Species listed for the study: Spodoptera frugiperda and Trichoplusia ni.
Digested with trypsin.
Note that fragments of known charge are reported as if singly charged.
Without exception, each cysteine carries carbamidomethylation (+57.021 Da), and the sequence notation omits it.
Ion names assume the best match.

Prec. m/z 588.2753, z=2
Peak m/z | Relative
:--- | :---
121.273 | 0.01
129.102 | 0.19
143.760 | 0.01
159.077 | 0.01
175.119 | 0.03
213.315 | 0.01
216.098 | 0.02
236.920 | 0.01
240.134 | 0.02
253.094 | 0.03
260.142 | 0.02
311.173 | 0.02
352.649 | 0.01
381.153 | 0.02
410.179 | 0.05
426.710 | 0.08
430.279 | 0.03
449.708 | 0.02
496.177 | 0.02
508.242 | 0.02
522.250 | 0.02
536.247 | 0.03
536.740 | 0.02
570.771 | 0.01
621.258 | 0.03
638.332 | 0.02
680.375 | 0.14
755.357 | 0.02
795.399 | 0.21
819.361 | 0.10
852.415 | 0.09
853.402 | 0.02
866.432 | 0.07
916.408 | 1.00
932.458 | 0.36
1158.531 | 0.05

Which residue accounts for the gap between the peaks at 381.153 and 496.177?
Subtraction gives 115.024, which matches the residue mass of aspartate (D) (115.027).

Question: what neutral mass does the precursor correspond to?
It comes to 1174.536 Da, via (m/z − 1.00728) × 2.

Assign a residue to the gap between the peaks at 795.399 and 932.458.
It works out to 137.059, which fits histidine (H) (residue mass 137.059).

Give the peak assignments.
y1 175.119, a2 216.098, b3 381.153, y4 430.279, b4 496.177, y9-H2O++ 522.250, y6 680.375, y7 795.399, y8 932.458

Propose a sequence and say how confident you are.
- NEHDSYIAAR: 0.99